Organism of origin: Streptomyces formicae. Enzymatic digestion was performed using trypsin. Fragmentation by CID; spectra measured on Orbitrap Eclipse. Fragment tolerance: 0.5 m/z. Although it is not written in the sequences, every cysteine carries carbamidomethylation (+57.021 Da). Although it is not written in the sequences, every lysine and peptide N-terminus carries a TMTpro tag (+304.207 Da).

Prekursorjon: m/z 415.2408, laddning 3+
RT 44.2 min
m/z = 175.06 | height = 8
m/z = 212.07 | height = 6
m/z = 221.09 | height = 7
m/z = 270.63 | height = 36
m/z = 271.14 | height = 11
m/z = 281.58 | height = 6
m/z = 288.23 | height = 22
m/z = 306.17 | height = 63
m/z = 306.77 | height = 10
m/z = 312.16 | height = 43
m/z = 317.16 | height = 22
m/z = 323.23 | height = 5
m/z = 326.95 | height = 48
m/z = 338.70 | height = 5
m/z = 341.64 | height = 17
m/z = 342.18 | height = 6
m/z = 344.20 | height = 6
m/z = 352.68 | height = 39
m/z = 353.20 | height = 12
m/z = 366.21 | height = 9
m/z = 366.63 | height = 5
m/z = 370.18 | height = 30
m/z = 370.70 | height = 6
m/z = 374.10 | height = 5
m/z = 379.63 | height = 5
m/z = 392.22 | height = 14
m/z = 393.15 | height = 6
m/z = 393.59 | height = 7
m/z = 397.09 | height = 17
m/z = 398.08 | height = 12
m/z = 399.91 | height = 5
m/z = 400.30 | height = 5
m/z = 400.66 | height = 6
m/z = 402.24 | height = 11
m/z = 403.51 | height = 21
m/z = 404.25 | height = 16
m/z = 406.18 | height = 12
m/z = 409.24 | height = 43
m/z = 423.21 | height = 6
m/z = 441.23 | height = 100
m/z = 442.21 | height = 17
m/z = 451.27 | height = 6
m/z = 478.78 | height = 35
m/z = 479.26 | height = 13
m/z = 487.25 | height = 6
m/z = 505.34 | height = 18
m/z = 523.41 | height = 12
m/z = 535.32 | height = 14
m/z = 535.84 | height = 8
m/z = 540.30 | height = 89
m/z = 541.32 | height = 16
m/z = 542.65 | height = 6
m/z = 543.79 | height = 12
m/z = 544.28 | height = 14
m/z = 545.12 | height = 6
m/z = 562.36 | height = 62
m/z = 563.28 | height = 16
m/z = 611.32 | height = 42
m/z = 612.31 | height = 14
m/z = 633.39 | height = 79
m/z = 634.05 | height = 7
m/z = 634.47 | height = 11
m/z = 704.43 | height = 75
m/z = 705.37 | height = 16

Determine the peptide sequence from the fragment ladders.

Precursor m/z 415.2408, charge 3+, neutral mass 1242.701 Da.

y ladder, starting at 19.018 for water plus a proton, read from the C-terminus:
y1 175.06: +156.04 = R
y2 312.16: +137.10 = H
y3 441.23: +129.07 = E
y4 540.30: +99.07 = V
y5 611.32: +71.02 = A
From the last y ion up to MH+: 632.39 = an unresolved gap

b ions read from the N-terminal end; the starting point is a proton (1.007):
b1 392.22: +391.21 = S with the terminal +304.21
b2 505.34: +113.12 = L/I
b3 562.36: +57.02 = G
b4 633.39: +71.03 = A
b5 704.43: +71.04 = A

SLGAAVEHR is the matched peptide, and its calculated mass is 1242.701 Da. The ladders do not distinguish L from I.

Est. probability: 99%
Peak identities:
ion	m/z
y1	175.06
y3^2	221.09
y4^2	270.63
y5^2	306.17
y2	312.16
b4^2	317.16
y6^2	341.64
b5^2	352.68
y7^2	370.18
b1	392.22
b6^2	402.24
precursor-H2O^3	409.24
y3-H2O	423.21
y3	441.23
y3 iso1	442.21
b2-H2O	487.25
b2	505.34
b8^2	535.32
y4	540.30
y4 iso1	541.32
b3	562.36
b3 iso1	563.28
y5	611.32
y5 iso1	612.31
b4	633.39
b5	704.43
b5 iso1	705.37